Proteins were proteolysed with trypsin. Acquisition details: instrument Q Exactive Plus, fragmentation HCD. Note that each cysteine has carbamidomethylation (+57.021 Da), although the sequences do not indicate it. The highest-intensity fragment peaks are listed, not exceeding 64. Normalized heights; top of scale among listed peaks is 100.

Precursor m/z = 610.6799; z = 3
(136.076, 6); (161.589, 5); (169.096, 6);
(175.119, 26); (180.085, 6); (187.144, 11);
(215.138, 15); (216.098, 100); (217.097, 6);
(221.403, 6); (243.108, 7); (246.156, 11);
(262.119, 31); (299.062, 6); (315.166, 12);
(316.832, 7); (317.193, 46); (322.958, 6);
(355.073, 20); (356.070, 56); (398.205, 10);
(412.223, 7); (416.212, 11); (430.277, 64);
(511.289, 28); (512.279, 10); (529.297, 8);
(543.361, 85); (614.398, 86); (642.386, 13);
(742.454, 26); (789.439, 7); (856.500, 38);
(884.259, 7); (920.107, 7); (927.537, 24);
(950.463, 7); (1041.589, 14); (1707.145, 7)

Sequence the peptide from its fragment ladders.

Since the precursor at m/z 610.6799 has charge 3+, its neutral mass is 1829.018 Da.

The y ladder begins at 19.018 (water plus a proton) and is read from the C-terminus:
y1 175.119: +156.101 = R
y2 246.156: +71.037 = A
y3 317.193: +71.037 = A
y4 430.277: +113.084 = L/I
y5 543.361: +113.084 = L/I
y6 614.398: +71.037 = A
y7 742.454: +128.056 = Q
y8 856.500: +114.046 = N
y9 927.537: +71.037 = A
y10 1041.589: +114.052 = N
From the last y ion to the whole peptide (MH+): 788.44 = a gap of unknown composition

The b ladder begins at 1.007 (a proton) and is read from the N-terminus:
b2 216.098: +215.091 = maybe N + T, or Q + S; order not shown
b3 315.166: +99.068 = V
b4 416.212: +101.046 = T
b5 529.297: +113.085 = L/I
b6 642.386: +113.089 = L/I

Joining the ladders at b 642.386 and y 1041.589: 147.06 = F

That gives [215.091]VTLLFNANQALLAAR; these steps do not settle the rest. L stands for leucine or isoleucine, which have the same mass.

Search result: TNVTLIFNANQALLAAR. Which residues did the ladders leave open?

215.091 Da is TN, whose residues add up to 215.091.
Total: 1829.016 Da calculated, 1829.018 Da from the precursor.

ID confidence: 99%
Peak identities:
mz,ion
216.098,b2
614.398,y6
543.361,y5
430.277,y4
317.193,y3
856.500,y8
262.119,internal FN
511.289,b5-H2O
175.119,y1
742.454,y7
927.537,y9
215.138,internal TL
1041.589,y10
642.386,b6
315.166,b3
416.212,b4
187.144,internal TL-CO
246.156,y2
398.205,b4-H2O
529.297,b5
243.108,internal NQ